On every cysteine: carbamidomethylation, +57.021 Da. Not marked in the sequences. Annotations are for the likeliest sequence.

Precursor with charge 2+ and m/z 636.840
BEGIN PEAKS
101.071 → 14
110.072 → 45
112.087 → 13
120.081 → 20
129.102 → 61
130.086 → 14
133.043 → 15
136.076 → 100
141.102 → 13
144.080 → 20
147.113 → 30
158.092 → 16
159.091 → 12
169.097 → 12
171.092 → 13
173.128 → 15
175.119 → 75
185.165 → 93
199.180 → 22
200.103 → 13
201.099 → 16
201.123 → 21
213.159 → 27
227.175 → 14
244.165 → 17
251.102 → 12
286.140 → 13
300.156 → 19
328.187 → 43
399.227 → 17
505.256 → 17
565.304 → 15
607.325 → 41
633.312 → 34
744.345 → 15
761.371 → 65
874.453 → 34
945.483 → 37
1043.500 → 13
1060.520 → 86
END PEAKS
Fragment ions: 101.071 = Imm-Q | 112.087 = Imm-R-NH3 | 133.043 = Imm-C(cam) | 158.092 = y(1)-NH3 | 175.119 = y(1) | 185.165 = a(2) | 213.159 = b(2) | 286.140 = VDA internal | 300.156 = DAI internal | 328.187 = b(3) | 399.227 = b(4) | 505.256 = y(4) | 633.312 = y(5) | 744.345 = y(6)-NH3 | 761.371 = y(6) | 874.453 = y(7) | 945.483 = y(8) | 1043.500 = y(9)-NH3 | 1060.520 = y(9)
Shortlist:
#1 LVDAIQQCVAR [very high, 99%]
Formula: C53H93N17O17S
Calculated mass: 1271.6656 Da
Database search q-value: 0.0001
Organism: Neurospora crassa
Measured neutral mass: 1271.665 Da

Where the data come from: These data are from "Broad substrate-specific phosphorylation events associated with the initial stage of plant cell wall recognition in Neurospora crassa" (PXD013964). Sample: Neurospora crassa. Recorded for this sample: strain: FGSC 2489; genotype: wild type; medium: Vogel's salts, pre-grown on 2% sucrose; treatment: glucomannodextrins; dose: 2 mM; time: 2 minute. Protease used: trypsin. Instrument: Q Exactive.